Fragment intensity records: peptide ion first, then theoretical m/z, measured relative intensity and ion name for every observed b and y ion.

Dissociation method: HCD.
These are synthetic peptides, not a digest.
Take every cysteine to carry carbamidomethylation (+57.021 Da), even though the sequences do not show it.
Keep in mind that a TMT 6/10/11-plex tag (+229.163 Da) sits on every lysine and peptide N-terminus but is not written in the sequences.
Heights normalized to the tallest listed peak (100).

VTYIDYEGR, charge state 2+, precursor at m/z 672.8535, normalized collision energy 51
* 175.119(94%) y1
* 232.140(100%) y2
* 329.239(78%) b1
* 361.183(11%) y3
* 430.286(81%) b2
* 524.246(40%) y4
* 593.350(36%) b3
* 639.273(3%) y5
* 706.434(5%) b4
* 821.461(18%) b5

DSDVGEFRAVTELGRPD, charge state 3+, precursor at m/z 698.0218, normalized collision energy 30
* 231.098(28%) y2
* 345.197(7%) b1
* 432.229(2%) b2
* 444.220(3%) y4
* 547.256(48%) b3
* 557.304(16%) y5
* 568.283(14%) b8^2
* 603.801(2%) b9^2
* 630.838(100%) y11^2
* 646.325(5%) b4
* 686.347(5%) y6
* 703.346(6%) b5
* 703.859(3%) b11^2
* 723.870(2%) y13^2
* 768.381(21%) b12^2
* 773.405(67%) y14^2
* 787.394(10%) y7
* 824.923(4%) b13^2
* 830.918(2%) y15^2
* 832.389(35%) b6
* 853.433(5%) b14^2
* 874.434(9%) y16^2
* 886.463(4%) y8
* 957.500(7%) y9
* 979.457(2%) b7

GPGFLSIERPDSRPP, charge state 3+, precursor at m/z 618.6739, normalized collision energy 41
* 116.071(5%) y1
* 185.116(3%) y3^2
* 213.123(4%) y2
* 287.192(30%) b1
* 369.224(80%) y3
* 384.244(2%) b2
* 412.722(47%) y7^2
* 441.266(43%) b3
* 456.257(8%) y4
* 477.244(3%) y8^2
* 577.302(5%) y10^2
* 588.334(100%) b4
* 668.336(11%) y6
* 701.418(38%) b5
* 784.415(7%) y14^2
* 788.450(60%) b6
* 824.437(15%) y7
* 901.534(10%) b7
* 953.480(4%) y8
* 1030.577(9%) b8
* 1153.596(3%) y10

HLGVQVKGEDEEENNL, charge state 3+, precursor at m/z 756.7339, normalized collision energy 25
* 132.102(3%) y1
* 246.145(23%) y2
* 269.171(2%) b3^2
* 318.705(7%) b4^2
* 360.188(12%) y3
* 367.229(12%) b1
* 382.734(30%) b5^2
* 432.269(8%) b6^2
* 480.313(11%) b2
* 489.230(3%) y4
* 537.335(7%) b3
* 610.898(100%) b7^2
* 636.403(16%) b4
* 639.408(12%) b8^2
* 703.930(50%) b9^2
* 761.443(57%) b10^2
* 764.462(6%) b5
* 816.899(1%) y12^2
* 825.964(47%) b11^2
* 863.530(2%) b6
* 890.486(59%) b12^2
* 955.007(71%) b13^2
* 1012.028(64%) b14^2
* 1048.406(1%) y9
* 1069.050(17%) b15^2
* 1405.664(2%) y10

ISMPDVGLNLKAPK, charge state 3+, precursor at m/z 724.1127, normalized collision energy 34
* 343.254(48%) b1
* 376.276(20%) y1
* 430.286(29%) b2
* 451.315(20%) y4^2
* 473.328(89%) y2
* 507.857(29%) y5^2
* 544.366(49%) y3
* 561.327(54%) b3
* 564.879(26%) y6^2
* 621.421(9%) y7^2
* 649.932(21%) y8^2
* 699.466(100%) y9^2
* 756.979(5%) y10^2
* 773.406(53%) b5
* 805.506(95%) y11^2
* 813.986(54%) b11^2
* 849.505(42%) b12^2
* 871.026(16%) y12^2
* 872.475(8%) b6
* 901.624(17%) y4
* 914.542(57%) y13^2
* 929.496(16%) b7
* 1042.580(9%) b8
* 1128.750(6%) y6
* 1156.623(6%) b9

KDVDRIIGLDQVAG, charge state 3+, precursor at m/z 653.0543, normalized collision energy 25
* 147.076(53%) y2
* 246.145(16%) y3
* 351.731(26%) b2^2
* 458.779(16%) b4^2
* 649.913(16%) b7^2
* 734.966(11%) b9^2
* 792.480(26%) b10^2
* 856.509(100%) b11^2
* 906.043(63%) b12^2

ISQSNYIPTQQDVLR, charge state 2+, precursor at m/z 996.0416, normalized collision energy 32
* 175.119(40%) y1
* 288.203(7%) y2
* 343.254(73%) b1
* 387.271(67%) y3
* 430.286(27%) b2
* 502.298(7%) y4
* 558.345(27%) b3
* 645.377(13%) b4
* 759.420(33%) b5
* 922.483(67%) b6
* 956.516(100%) y8
* 1035.567(80%) b7
* 1069.600(13%) y9
* 1232.663(7%) y10
* 1233.668(7%) b9
* 1346.706(7%) y11
* 1433.738(13%) y12
* 1648.829(20%) y14

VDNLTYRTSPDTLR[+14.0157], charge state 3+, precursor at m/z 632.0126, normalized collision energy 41
* 189.135(100%) y1
* 302.219(6%) y2
* 308.177(6%) y5^2
* 329.239(13%) b1
* 403.266(69%) y3
* 444.266(42%) b2
* 480.267(4%) y8^2
* 518.293(8%) y4
* 546.306(8%) b7^2
* 558.308(59%) b3
* 561.799(4%) y9^2
* 596.830(3%) b8^2
* 612.323(3%) y10^2
* 615.346(27%) y5
* 640.346(8%) b9^2
* 668.865(3%) y11^2
* 671.393(26%) b4
* 688.872(2%) b10^2
* 702.378(19%) y6
* 725.886(26%) y12^2
* 746.386(67%) b11^2
* 772.440(19%) b5
* 783.400(11%) y13^2
* 796.910(9%) b12^2
* 803.426(28%) y7
* 853.452(3%) b13^2
* 935.504(4%) b6

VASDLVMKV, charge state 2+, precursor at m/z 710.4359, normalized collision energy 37
* 329.239(76%) b1
* 400.276(37%) b2
* 475.344(33%) y2
* 487.308(17%) b3
* 602.335(100%) b4
* 606.385(51%) y3
* 651.896(53%) b8^2
* 705.453(27%) y4
* 715.419(51%) b5
* 814.487(56%) b6
* 818.537(46%) y5
* 933.564(11%) y6
* 945.528(23%) b7
* 1020.596(22%) y7
* 1091.633(55%) y8

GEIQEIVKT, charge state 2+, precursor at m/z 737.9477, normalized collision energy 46
* 287.192(27%) b1
* 416.234(100%) b2
* 477.323(18%) y2
* 529.318(33%) b3
* 530.334(4%) y7^2
* 576.392(10%) y3
* 657.377(41%) b4
* 689.476(4%) y4
* 786.419(61%) b5
* 818.518(3%) y5
* 899.504(16%) b6
* 946.577(1%) y6
* 998.572(6%) b7

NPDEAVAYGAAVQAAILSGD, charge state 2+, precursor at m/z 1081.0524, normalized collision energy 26
* 278.098(22%) y3
* 344.213(22%) b1
* 391.182(44%) y4
* 504.266(33%) y5
* 556.293(11%) b3
* 575.304(17%) y6
* 646.341(17%) y7
* 685.335(17%) b4
* 756.373(28%) b5
* 774.399(33%) y8
* 855.441(100%) b6
* 873.468(6%) y9
* 926.478(89%) b7
* 1089.541(94%) b8
* 1146.563(22%) b9
* 1217.600(67%) b10
* 1235.627(11%) y13
* 1288.637(67%) b11
* 1387.706(89%) b12
* 1515.764(17%) b13
* 1586.801(11%) b14
* 1657.838(17%) b15
* 1770.922(11%) b16